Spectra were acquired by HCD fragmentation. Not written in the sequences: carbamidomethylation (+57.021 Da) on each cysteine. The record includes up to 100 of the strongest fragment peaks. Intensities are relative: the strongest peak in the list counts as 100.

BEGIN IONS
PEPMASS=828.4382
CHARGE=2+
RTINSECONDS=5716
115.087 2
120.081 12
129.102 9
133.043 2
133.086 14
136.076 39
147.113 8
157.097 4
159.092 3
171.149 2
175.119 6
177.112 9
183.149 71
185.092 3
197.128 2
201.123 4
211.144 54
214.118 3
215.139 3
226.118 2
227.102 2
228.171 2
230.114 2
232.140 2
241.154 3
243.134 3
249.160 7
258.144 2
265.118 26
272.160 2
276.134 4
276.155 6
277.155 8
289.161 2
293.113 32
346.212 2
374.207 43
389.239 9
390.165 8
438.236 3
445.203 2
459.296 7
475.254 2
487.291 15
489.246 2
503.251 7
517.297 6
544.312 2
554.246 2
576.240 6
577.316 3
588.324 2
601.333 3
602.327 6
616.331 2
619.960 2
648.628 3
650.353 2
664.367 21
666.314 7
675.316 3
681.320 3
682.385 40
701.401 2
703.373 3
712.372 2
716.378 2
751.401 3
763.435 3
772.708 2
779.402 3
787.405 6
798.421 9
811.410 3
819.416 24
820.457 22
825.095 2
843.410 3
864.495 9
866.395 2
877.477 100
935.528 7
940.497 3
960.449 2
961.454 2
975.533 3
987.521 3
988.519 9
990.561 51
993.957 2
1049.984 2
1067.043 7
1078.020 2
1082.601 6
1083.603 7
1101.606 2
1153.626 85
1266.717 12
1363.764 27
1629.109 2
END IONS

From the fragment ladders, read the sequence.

Precursor record: m/z 828.4382 | charge 2+ | neutral mass 1654.862 Da.

The y ladder begins at 19.018 (water plus a proton) and is read from the C-terminus:
y1 147.113: +128.095 = K
y2 276.155: +129.042 = E
y3 389.239: +113.084 = L/I
y4 517.297: +128.058 = Q
y5 664.367: +147.070 = F
y6 763.435: +99.068 = V
y7 820.457: +57.022 = G
y8 877.477: +57.020 = G
y9 990.561: +113.084 = L/I
y10 1153.626: +163.065 = Y
y11 1266.717: +113.091 = L/I
y12 1363.764: +97.047 = P
The whole peptide (MH+) lies 292.11 above the last y ion, matching a gap, perhaps E + Y

b ions in order from the N-terminus, measured from a proton (1.007):
b2 293.113: +292.106 = a gap, perhaps E + Y
b3 390.165: +97.052 = P
b4 503.251: +113.086 = L/I
b5 666.314: +163.063 = Y
b6 779.402: +113.088 = L/I

So far the sequence reads [292.106 Da]PLYLGGVFQLEK, with masses in place of the unread parts. Leu and Ile weigh the same, so both are written L.

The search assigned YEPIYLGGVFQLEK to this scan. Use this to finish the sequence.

292.106: YE, 292.106 by calculation
Total: 1654.861 Da calculated, 1654.862 Da from the precursor.

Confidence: firm, 99%
Fragment matches:
| m/z | ion |
|---|---|
| 120.081 | imm F |
| 129.102 | y1-H2O |
| 136.076 | imm Y |
| 147.113 | y1 |
| 157.097 | int(GV) |
| 183.149 | int(PI-CO) |
| 211.144 | int(PI) |
| 214.118 | int(GGV) |
| 215.139 | int(LE-CO) |
| 227.102 | int(EP) |
| 243.134 | int(LE) |
| 249.160 | int(IY-CO) |
| 258.144 | y2-H2O |
| 265.118 | a2 |
| 276.134 | int(FQ) |
| 276.155 | y2 |
| 277.155 | int(IY) |
| 293.113 | b2 |
| 374.207 | int(PIY) |
| 389.239 | y3 |
| 390.165 | b3 |
| 475.254 | a4 |
| 487.291 | int(PIYL) |
| 503.251 | b4 |
| 517.297 | y4 |
| 544.312 | int(PIYLG) |
| 577.316 | y10^2 |
| 601.333 | int(PIYLGG) |
| 664.367 | y5 |
| 666.314 | b5 |
| 682.385 | y12^2 |
| 751.401 | a6 |
| 763.435 | y6 |
| 779.402 | b6 |
| 820.457 | y7 |
| 877.477 | y8 |
| 990.561 | y9 |
| 1153.626 | y10 |
| 1266.717 | y11 |
| 1363.764 | y12 |